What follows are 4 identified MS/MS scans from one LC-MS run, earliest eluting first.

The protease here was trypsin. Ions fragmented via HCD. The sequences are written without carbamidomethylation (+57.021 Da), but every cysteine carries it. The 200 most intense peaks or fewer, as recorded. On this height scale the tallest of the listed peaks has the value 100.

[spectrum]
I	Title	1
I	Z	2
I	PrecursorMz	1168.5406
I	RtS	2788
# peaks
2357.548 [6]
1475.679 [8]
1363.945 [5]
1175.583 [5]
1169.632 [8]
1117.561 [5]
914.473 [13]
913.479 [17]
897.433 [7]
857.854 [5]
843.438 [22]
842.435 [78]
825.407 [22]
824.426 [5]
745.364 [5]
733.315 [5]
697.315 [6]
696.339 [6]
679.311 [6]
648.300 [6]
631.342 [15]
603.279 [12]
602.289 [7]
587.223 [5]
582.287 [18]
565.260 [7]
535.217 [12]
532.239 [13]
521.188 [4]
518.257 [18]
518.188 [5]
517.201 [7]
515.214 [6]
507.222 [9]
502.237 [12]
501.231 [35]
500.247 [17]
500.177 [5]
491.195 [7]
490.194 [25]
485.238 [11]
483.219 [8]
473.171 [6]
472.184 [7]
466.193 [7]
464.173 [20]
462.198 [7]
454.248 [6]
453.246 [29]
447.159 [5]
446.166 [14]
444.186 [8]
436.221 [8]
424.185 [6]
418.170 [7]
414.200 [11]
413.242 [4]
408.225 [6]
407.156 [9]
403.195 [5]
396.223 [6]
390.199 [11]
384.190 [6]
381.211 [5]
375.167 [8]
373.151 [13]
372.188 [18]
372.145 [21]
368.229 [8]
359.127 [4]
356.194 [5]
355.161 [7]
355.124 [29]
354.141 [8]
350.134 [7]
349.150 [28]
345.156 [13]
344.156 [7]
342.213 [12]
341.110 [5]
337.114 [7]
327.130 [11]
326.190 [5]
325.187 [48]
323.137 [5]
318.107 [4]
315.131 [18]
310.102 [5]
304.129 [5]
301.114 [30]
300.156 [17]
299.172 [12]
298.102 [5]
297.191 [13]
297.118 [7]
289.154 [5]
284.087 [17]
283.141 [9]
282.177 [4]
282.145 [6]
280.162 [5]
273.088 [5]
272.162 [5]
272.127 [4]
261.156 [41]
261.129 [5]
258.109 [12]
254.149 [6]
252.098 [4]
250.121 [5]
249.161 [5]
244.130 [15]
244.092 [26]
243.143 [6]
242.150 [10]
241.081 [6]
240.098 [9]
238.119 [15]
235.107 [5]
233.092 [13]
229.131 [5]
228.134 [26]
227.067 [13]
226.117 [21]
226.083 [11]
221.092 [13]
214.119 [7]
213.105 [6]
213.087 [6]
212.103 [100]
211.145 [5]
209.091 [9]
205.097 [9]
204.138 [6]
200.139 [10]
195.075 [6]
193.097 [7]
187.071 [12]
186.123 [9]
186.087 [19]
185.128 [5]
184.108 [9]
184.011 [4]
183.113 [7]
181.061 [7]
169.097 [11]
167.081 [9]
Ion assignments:
mz,ion
261.156,y2
390.199,y3
518.257,y4
631.342,y5
842.435,y7
913.479,y8
1117.561,y10
1475.679,y14
221.092,b2
349.150,b3
464.173,b4
535.217,b5
648.300,b6
243.143,y2-H2O
244.130,y2-NH3
372.188,y3-H2O
500.247,y4-H2O
501.231,y4-NH3
824.426,y7-H2O
825.407,y7-NH3
446.166,b4-H2O
517.201,b5-H2O
518.188,b5-NH3
193.097,a2
507.222,a5
226.083,int EGG-H2O
244.092,int EGG
272.127,int VGD
283.141,int APN
299.172,int AIN
300.156,int DAI
301.114,int GQD
315.131,int QDA
325.187,int PNI
356.194,int NIQ
396.223,int APNI
414.200,int DAIN
453.246,int PNIQ
485.238,int NIQE
582.287,int PNIQE
326.190,int PNI iso1
454.248,int PNIQ iso1
502.237,y4-NH3 iso1
843.438,y7 iso1
Assignment: YGQDAINVGDEGGFAPNIQENK
P(correct): 99%
Other contenders: n/a

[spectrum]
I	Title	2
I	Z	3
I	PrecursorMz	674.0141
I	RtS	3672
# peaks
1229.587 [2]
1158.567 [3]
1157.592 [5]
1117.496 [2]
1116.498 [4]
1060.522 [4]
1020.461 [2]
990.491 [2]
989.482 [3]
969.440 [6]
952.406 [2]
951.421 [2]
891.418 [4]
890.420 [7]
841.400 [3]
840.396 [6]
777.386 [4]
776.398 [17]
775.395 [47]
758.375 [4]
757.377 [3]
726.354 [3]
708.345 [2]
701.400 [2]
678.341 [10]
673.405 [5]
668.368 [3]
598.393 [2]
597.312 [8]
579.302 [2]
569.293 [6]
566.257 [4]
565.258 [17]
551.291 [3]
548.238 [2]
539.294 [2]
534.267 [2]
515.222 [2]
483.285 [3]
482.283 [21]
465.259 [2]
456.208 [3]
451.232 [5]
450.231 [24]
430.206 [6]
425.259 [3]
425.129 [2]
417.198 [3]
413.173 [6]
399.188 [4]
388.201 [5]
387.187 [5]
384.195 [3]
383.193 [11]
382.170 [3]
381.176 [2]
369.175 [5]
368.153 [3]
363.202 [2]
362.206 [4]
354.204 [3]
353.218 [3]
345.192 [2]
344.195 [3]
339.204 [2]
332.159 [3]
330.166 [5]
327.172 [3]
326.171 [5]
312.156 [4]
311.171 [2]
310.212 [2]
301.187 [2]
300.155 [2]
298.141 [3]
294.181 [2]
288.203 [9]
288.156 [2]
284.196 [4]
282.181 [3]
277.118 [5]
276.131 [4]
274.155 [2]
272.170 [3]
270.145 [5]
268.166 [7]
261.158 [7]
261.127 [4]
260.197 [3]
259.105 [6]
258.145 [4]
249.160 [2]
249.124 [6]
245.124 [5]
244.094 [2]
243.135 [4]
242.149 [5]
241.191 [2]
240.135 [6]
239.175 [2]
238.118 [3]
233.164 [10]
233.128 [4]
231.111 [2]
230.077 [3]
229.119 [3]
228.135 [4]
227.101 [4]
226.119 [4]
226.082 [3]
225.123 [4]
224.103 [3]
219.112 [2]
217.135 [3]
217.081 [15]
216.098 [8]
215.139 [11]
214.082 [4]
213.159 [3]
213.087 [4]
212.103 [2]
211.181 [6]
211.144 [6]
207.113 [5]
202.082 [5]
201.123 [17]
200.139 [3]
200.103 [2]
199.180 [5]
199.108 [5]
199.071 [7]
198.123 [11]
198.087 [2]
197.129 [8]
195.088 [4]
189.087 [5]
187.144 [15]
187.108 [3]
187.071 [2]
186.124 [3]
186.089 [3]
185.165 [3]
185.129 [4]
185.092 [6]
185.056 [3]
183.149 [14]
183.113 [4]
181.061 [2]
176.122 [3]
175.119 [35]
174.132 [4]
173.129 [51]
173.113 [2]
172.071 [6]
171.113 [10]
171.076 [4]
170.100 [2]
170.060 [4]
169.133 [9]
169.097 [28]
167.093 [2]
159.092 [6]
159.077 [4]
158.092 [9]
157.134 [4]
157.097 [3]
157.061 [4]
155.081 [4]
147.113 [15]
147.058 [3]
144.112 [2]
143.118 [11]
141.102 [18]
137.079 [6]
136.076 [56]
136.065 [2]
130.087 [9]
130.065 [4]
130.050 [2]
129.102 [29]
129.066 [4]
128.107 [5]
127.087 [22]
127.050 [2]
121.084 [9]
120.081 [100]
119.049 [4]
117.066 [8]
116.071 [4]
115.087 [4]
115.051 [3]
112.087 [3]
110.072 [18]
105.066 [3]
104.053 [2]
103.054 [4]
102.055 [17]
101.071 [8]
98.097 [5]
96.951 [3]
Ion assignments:
mz,ion
175.119,y1
363.202,y3
450.231,y4
565.258,y5
678.341,y6
775.395,y7
388.201,y7++
890.420,y8
989.482,y9
1060.522,y10
201.123,b2
288.156,b3
417.198,b4
158.092,y1-NH3
245.124,y2-NH3
345.192,y3-H2O
757.377,y7-H2O
758.375,y7-NH3
183.113,b2-H2O
270.145,b3-H2O
399.188,b4-H2O
569.293,b6-H2O
173.129,a2
268.166,int PAV
284.196,int LGI
300.155,int ELG
312.156,int VDP
326.171,int DPL
330.166,int ISE
332.159,int YPA
383.193,int PAVD
387.187,int SELG
102.055,imm E
112.087,imm R-NH3
136.076,imm Y
137.079,imm Y iso1
174.132,a2 iso1
176.122,y1 iso1
327.172,int DPL iso1
384.195,int PAVD iso1
451.232,y4 iso1
566.257,y5 iso1
776.398,y7 iso1
891.418,y8 iso1
990.491,y9 iso1
Assignment: SISELGIYPAVDPLDSTSR
P(correct): 99%
Other contenders: n/a

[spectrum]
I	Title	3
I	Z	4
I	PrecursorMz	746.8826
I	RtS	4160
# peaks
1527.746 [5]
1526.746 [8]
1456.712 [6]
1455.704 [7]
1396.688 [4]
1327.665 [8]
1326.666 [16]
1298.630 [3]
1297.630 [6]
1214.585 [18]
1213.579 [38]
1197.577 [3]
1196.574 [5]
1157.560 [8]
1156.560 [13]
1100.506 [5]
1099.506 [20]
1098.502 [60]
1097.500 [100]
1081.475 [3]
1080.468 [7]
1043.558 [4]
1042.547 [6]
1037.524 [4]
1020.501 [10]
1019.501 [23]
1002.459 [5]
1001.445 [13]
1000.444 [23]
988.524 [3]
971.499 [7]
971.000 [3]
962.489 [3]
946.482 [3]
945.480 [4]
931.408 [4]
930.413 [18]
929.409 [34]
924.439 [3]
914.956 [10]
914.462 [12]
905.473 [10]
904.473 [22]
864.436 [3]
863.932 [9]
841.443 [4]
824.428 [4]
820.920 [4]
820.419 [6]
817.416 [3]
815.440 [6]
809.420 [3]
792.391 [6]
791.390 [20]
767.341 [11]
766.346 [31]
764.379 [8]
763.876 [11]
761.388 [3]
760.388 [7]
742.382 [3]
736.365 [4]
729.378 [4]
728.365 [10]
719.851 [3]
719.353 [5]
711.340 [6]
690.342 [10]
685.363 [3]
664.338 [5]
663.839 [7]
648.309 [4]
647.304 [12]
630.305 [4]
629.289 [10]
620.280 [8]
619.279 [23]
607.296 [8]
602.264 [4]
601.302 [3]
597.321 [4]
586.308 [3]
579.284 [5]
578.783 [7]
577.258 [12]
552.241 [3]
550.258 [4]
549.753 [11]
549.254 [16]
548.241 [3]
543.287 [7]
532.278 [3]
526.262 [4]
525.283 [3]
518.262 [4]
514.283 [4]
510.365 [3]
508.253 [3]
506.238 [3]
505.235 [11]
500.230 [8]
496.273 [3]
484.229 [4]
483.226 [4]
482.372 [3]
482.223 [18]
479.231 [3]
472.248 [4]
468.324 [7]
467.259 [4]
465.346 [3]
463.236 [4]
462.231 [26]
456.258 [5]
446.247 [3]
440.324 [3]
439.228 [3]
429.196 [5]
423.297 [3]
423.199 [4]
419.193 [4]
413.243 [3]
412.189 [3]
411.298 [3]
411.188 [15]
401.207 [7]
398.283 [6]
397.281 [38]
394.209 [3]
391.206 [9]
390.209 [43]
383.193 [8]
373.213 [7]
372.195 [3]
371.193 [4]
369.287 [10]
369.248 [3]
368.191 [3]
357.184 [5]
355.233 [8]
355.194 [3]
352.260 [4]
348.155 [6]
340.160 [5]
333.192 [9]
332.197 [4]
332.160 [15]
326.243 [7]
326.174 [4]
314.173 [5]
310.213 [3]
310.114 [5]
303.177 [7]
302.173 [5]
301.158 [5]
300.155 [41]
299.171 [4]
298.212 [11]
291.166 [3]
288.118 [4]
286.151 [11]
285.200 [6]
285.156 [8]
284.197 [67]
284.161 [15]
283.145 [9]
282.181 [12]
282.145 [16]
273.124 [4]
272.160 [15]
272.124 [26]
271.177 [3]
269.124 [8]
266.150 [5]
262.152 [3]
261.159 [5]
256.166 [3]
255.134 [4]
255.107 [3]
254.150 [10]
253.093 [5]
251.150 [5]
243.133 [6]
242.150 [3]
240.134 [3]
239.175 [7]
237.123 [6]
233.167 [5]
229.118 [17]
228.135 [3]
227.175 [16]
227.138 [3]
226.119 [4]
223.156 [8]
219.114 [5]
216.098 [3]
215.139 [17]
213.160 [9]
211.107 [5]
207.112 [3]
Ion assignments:
mz,ion
303.177,y2
390.209,y3
505.235,y4
619.279,y5
766.346,y6
929.409,y7
1000.444,y8
1097.500,y9
549.254,y9++
1196.574,y10
1297.630,y11
1396.688,y12
243.133,b2
314.173,b3
286.151,y2-NH3
1080.468,y9-NH3
736.365,b14-H2O++
215.139,a2
742.382,parent-H2O++++
285.156,int NAV
332.160,int PAY
479.231,int PAYF
506.238,y4 iso1
549.753,y9++ iso1
550.258,y9++ iso2
620.280,y5 iso1
930.413,y7 iso1
931.408,y7 iso2
1001.445,y8 iso1
1081.475,y9-NH3 iso1
1098.502,y9 iso1
1099.506,y9 iso2
1100.506,y9 iso3
1197.577,y10 iso1
1298.630,y11 iso1
Assignment: EIAEKFLGSTVENAVVTVPAYFNDSQR
P(correct): 90%
Other contenders: n/a
Another precursor seems to contribute: GEILTSLAELGHDLTLDEASR (3+), giving y2 262.152, b3 300.155, y4 462.231, b5 514.283, y5 577.258, y6 690.342, y7 791.390, y8 904.473, y9 1019.501, y10 1156.560, y11 1213.579, y12 1326.666, y13 1455.704, y14 1526.746

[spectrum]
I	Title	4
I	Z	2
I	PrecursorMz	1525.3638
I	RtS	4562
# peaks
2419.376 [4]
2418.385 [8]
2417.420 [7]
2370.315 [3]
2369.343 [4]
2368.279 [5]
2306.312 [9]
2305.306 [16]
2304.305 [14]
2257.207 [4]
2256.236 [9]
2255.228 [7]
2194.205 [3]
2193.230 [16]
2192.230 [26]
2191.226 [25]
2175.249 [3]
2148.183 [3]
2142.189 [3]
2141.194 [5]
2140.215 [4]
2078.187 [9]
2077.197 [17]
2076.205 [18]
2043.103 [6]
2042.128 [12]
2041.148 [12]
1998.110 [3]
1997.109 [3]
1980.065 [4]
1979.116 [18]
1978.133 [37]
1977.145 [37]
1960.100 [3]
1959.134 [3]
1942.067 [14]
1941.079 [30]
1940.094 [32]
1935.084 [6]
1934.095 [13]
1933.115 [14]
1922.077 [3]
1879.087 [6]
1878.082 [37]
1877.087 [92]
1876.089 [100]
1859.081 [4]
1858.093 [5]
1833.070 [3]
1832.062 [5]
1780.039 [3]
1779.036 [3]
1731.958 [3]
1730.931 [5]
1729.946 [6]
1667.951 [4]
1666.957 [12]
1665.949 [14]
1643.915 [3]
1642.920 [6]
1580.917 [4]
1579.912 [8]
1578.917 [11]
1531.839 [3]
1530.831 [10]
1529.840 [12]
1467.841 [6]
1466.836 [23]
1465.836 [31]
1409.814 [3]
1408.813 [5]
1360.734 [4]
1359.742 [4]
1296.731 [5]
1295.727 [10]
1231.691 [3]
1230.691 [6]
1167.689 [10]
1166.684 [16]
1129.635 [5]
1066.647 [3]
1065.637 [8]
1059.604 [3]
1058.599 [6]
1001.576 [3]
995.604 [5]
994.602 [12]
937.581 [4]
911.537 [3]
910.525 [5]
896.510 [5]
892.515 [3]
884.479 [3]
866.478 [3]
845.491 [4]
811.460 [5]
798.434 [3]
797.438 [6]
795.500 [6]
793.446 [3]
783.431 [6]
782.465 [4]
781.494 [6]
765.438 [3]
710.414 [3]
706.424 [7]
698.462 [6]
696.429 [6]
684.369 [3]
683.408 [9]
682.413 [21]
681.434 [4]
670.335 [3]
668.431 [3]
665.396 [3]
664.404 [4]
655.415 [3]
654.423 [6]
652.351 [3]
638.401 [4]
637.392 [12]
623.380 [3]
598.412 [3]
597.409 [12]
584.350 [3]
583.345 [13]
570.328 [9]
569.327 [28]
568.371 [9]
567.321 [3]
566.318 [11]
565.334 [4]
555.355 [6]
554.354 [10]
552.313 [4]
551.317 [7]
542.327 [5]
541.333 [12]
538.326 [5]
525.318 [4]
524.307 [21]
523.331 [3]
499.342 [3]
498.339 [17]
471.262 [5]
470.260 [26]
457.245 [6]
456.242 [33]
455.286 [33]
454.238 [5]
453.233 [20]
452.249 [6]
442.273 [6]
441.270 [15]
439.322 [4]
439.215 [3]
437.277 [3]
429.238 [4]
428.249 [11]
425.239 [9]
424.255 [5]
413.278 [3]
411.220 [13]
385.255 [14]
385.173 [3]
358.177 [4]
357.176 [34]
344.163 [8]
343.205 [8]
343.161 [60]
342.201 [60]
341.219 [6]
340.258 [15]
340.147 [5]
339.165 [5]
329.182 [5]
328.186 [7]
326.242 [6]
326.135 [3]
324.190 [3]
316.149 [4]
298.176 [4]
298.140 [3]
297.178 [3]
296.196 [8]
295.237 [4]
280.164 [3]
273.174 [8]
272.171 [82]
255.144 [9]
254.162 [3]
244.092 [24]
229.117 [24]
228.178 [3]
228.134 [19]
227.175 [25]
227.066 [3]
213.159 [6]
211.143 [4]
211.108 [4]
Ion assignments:
mz,ion
272.171,y2
385.255,y3
498.339,y4
597.409,y5
698.462,y6
845.491,y7
1001.576,y9
1058.599,y10
1129.635,y11
1230.691,y12
1359.742,y13
1529.840,y15
1642.920,y16
1729.946,y17
1940.094,y19
2041.148,y20
2140.215,y21
2255.228,y22
2368.279,y23
228.134,b2
343.161,b3
456.242,b4
569.327,b5
682.413,b6
795.500,b7
910.525,b8
254.162,y2-H2O
255.144,y2-NH3
681.434,y6-NH3
781.494,y7-CH4SO
937.581,y9-CH4SO
994.602,y10-CH4SO
1065.637,y11-CH4SO
1166.684,y12-CH4SO
1295.727,y13-CH4SO
1408.813,y14-CH4SO
1465.836,y15-CH4SO
1578.917,y16-CH4SO
1665.949,y17-CH4SO
1779.036,y18-CH4SO
1876.089,y19-CH4SO
1922.077,y19-H2O
1977.145,y20-CH4SO
2076.205,y21-CH4SO
2191.226,y22-CH4SO
2304.305,y23-CH4SO
211.108,b2-NH3
326.135,b3-NH3
439.215,b4-NH3
551.317,b5-H2O
552.313,b5-NH3
664.404,b6-H2O
665.396,b6-NH3
892.515,b8-H2O
428.249,a4
541.333,a5
654.423,a6
280.164,int VTP-H2O
298.140,int DVT-H2O
298.176,int VTP
316.149,int DVT
326.242,int VLI
328.186,int LDV
340.258,int LLL
342.201,int DLL
357.176,int QDL
441.270,int LLDV
455.286,int DLLL
470.260,int QDLL
273.174,y2 iso1
343.205,int DLL iso1
344.163,b3 iso1
358.177,int QDL iso1
442.273,int LLDV iso1
457.245,b4 iso1
471.262,int QDLL iso1
499.342,y4 iso1
570.328,b5 iso1
598.412,y5 iso1
995.604,y10-CH4SO iso1
1059.604,y10 iso1
1066.647,y11-CH4SO iso1
1167.689,y12-CH4SO iso1
1231.691,y12 iso1
1296.731,y13-CH4SO iso1
1360.734,y13 iso1
1409.814,y14-CH4SO iso1
1466.836,y15-CH4SO iso1
1467.841,y15-CH4SO iso2
1530.831,y15 iso1
1531.839,y15 iso2
1579.912,y16-CH4SO iso1
1580.917,y16-CH4SO iso2
1643.915,y16 iso1
1666.957,y17-CH4SO iso1
1667.951,y17-CH4SO iso2
1780.039,y18-CH4SO iso1
1877.087,y19-CH4SO iso1
1878.082,y19-CH4SO iso2
1879.087,y19-CH4SO iso3
1978.133,y20-CH4SO iso1
2077.197,y21-CH4SO iso1
2078.187,y21-CH4SO iso2
2192.230,y22-CH4SO iso1
2193.230,y22-CH4SO iso2
2256.236,y22 iso1
2305.306,y23-CH4SO iso1
2306.312,y23-CH4SO iso2
Assignment: VQDLLLLDVTPLSLGLETAGGVM[Oxidation]TVLIPR
P(correct): 99%
Other contenders: n/a